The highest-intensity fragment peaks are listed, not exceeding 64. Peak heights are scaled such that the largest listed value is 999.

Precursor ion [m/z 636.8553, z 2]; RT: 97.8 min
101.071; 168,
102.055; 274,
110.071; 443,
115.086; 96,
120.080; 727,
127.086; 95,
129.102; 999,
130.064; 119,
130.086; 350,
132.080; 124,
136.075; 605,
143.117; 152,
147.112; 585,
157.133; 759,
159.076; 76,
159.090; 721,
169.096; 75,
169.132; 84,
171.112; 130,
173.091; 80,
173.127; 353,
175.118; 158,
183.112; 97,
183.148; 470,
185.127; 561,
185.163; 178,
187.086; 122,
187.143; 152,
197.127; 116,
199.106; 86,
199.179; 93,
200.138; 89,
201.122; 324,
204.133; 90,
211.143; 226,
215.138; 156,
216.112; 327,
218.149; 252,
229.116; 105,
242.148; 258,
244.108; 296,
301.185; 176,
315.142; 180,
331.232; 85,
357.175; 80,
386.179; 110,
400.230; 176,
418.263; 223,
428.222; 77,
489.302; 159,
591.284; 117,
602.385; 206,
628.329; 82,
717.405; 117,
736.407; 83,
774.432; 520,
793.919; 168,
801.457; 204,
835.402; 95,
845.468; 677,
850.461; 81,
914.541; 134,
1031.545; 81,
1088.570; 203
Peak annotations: 147.112 -> y1 +K, 218.149 -> y2 +A, 331.232 -> y3 +L, 418.263 -> y4 +S, 489.302 -> y5 +A, 602.385 -> y6 +L, 717.405 -> y7 +D, 774.432 -> y8 +G, 845.468 -> y9 +A, 1031.545 -> y10 +W, 1088.570 -> y11 +G, 185.127 -> b2 +LA, 242.148 -> b3 +G, 428.222 -> b4 +W, 129.102 -> y1-H2O, 130.086 -> y1-NH3, 200.138 -> y2-H2O, 201.122 -> y2-NH3, 157.133 -> a2, 400.230 -> a4, 628.329 -> precursor-NH3 2+, 159.076 -> internal-AS, 216.112 -> internal-GW-CO, 229.116 -> internal-DL, 244.108 -> internal-GW, 315.142 -> internal-AGW, 357.175 -> internal-AGDL, 386.179 -> internal-AGWA, 159.090 -> Imm-W
Candidate sequences: {"LAGWAGDLASLAK": "90%"}
Mods: none | Formula: C58H93N15O17 | Precursor error: +6.8 ppm | Matched intensity: 57% | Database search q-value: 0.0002

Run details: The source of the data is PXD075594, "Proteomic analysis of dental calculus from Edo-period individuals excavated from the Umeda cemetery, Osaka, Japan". The protein sample was treated with trypsin for digestion. The spectra come from Q Exactive Plus, and fragmentation was by HCD.